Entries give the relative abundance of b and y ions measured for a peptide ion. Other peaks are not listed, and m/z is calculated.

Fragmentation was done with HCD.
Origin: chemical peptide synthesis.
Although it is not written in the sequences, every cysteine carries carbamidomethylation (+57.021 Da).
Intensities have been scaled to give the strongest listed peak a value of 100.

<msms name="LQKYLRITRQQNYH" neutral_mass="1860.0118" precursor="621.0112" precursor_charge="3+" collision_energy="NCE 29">
<MZ>156.077 242.150 319.140 433.183 473.728 533.308 586.867 608.321 664.863 714.925 746.394 771.947 810.442 853.478 874.471</MZ>
<abundance>61 18 5 1 1 1 2 2 4 3 31 29 100 52 25</abundance>
<annotation>"y1" "b2" "y2" "y3" "y7++" "b4" "b9++" "y9++" "y10++" "b11++" "y11++" "b12++" "y12++" "b13++" "y13++"</annotation>
</msms>

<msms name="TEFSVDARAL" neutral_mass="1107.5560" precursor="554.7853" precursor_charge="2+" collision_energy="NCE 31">
<MZ>132.102 231.098 359.240 378.166 430.277 439.740 465.198 545.304 644.373 731.405 878.473 1007.516</MZ>
<abundance>1 69 4 6 40 2 1 36 24 65 100 4</abundance>
<annotation>"y1" "b2" "y3" "b3" "y4" "y8++" "b4" "y5" "y6" "y7" "y8" "y9"</annotation>
</msms>

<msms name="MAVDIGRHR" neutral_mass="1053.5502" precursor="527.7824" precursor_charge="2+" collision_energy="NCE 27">
<MZ>175.119 203.085 302.153 312.178 319.696 377.209 417.180 426.744 462.262 525.300 638.385 743.387 753.411 852.480 880.446</MZ>
<abundance>42 10 2 8 100 4 6 7 7 5 5 9 4 5 30</abundance>
<annotation>"y1" "b2" "b3" "y2" "y5++" "y6++" "b4" "y7++" "y8++" "y4" "y5" "b7" "y6" "y7" "b8"</annotation>
</msms>

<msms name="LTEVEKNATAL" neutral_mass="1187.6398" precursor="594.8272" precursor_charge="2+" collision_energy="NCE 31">
<MZ>132.102 203.139 215.139 344.182 617.362 746.404 814.430 845.473 885.468 974.515 1075.563</MZ>
<abundance>100 90 81 30 41 83 25 67 41 74 19</abundance>
<annotation>"y1" "y2" "b2" "b3" "y6" "y7" "b7" "y8" "b8" "y9" "y10"</annotation>
</msms>

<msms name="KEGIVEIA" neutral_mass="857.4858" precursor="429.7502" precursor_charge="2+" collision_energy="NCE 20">
<MZ>203.139 258.145 264.163 328.684 332.182 385.226 428.250 431.250 527.319 601.356 656.361 769.445</MZ>
<abundance>17 1 1 9 2 5 4 1 10 1 100 35</abundance>
<annotation>"y2" "b2" "b5++" "b6++" "y3" "b7++" "b4" "y4" "b5" "y6" "b6" "b7"</annotation>
</msms>

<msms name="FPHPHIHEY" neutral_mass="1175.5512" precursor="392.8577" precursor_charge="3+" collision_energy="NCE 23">
<MZ>182.081 191.597 245.128 308.653 311.124 349.666 382.187 398.193 433.725 448.183 466.722 498.246 515.249 561.267 616.299 698.326 729.383 795.378 866.442 932.437</MZ>
<abundance>7 1 7 1 2 1 7 17 9 6 25 7 100 4 1 3 2 36 1 1</abundance>
<annotation>"y1" "b3++" "b2" "b5++" "y2" "y5++" "b3" "y6++" "b7++" "y3" "y7++" "b8++" "y8++" "y4" "b5" "y5" "b6" "y6" "b7" "y7"</annotation>
</msms>

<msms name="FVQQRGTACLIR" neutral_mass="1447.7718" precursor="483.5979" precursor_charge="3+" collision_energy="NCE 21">
<MZ>175.119 247.144 281.163 288.203 316.681 330.185 358.696 367.205 375.203 395.716 401.287 409.219 444.738 473.766 503.261 537.795 561.318 601.825 632.355 651.359 716.384 733.403 790.424 817.432 888.469</MZ>
<abundance>1 12 1 1 1 1 1 1 2 1 1 1 1 2 1 12 3 100 2 12 1 1 1 1 1</abundance>
<annotation>"y1" "b2" "y4++" "y2" "y5++" "b5++" "b6++" "y6++" "b3" "y7++" "y3" "b7++" "b8++" "y8++" "b4" "y9++" "y4" "y10++" "y5" "y11++" "b6" "y6" "y7" "b7" "b8"</annotation>
</msms>

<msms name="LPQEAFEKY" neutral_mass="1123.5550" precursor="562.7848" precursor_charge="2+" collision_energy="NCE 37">
<MZ>182.081 211.144 310.176 339.203 439.219 468.245 506.243 539.282 586.287 657.324 686.351 786.367 815.393 914.425 1011.478</MZ>
<abundance>48 24 100 11 24 20 52 21 22 35 8 40 8 31 24</abundance>
<annotation>"y1" "b2" "y2" "b3" "y3" "b4" "y8++" "b5" "y4" "y5" "b6" "y6" "b7" "y7" "y8"</annotation>
</msms>

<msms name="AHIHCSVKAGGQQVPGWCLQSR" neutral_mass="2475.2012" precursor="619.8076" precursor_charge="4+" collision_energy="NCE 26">
<MZ>175.119 209.103 262.151 322.187 390.210 416.208 425.205 458.895 491.918 502.243 503.294 531.269 551.777 623.809 663.324 679.835 687.838 736.857 737.373 805.377 814.410 849.404 906.425 907.449 1003.478</MZ>
<abundance>2 5 2 4 3 5 2 26 6 82 5 1 1 22 10 8 63 2 32 6 4 4 10 3 100</abundance>
<annotation>"y1" "b2" "y2" "b3" "y3" "b12+++" "y6++" "b13+++" "b14+++" "y8++" "y4" "b10++" "y9++" "b12++" "y5" "y11++" "b13++" "y13++" "b14++" "b7" "b16++" "y6" "y7" "b17++" "y8"</annotation>
</msms>